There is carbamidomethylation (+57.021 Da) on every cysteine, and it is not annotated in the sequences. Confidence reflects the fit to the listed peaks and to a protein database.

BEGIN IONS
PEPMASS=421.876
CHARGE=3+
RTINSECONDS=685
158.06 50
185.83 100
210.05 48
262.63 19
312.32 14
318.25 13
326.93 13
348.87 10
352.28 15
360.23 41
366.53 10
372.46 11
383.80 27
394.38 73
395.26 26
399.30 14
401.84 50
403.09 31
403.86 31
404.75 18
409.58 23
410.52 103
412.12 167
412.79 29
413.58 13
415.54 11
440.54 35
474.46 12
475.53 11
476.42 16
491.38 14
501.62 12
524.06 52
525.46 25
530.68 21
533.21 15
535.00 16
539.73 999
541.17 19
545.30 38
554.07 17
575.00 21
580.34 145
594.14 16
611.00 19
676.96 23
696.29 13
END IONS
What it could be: {"NAPSQLEPDHR": "99%"}
PTMs: none
Molecular formula: C52H82N18O19
Calculated monoisotopic mass: 1262.6004 Da
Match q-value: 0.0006
From protein: DEAD-box ATP-dependent RNA helicase CshB (cshB, A0A2T5ILC8)
Position in protein: 387-397
Taxon: Trichococcus patagoniensis
Measured neutral mass: 1262.606 Da
Assigned peaks: y9++ 539.73; b8-H2O++ or b8-NH3++ 410.52; b2 185.83; y4 524.06; b10++ 545.30; y10++ 575.00

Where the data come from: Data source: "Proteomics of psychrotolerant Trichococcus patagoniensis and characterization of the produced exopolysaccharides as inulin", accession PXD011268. The sample originates from Trichococcus patagoniensis. Experimental condition: strain: DSM 18806T; material: cells; treatment: growth at 0 °C; extract: French press lysate, in-gel tryptic digest; fraction: gel slice c. Protein cleavage by trypsin. The peptide ions were fragmented by CID; the mass spectrometer was LTQ Orbitrap. Expect fragment mass errors of up to 0.5 m/z.